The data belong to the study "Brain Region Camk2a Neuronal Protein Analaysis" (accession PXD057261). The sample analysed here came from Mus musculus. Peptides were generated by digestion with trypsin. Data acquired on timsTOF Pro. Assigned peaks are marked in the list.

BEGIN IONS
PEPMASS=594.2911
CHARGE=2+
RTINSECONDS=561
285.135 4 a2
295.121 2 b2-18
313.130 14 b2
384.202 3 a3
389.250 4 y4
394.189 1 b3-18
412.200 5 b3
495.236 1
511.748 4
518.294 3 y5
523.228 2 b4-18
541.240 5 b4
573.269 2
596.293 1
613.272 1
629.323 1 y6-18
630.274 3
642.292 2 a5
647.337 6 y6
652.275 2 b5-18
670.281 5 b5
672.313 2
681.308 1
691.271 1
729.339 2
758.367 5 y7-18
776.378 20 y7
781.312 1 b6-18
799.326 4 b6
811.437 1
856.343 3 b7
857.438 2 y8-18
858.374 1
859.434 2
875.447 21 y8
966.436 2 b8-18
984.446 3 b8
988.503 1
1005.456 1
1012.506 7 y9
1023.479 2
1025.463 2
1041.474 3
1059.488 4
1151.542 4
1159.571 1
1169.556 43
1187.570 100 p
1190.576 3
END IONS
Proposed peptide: (fo)-FHVEEEGKGK
Reliability: 85%
Modifications: formylation on the N-terminus; Chemical formula: C52H78N14O18; Calculated mass: 1186.5619 Da; Share of listed intensity explained: 72%; Backbone bonds with an ion: 8 of 9; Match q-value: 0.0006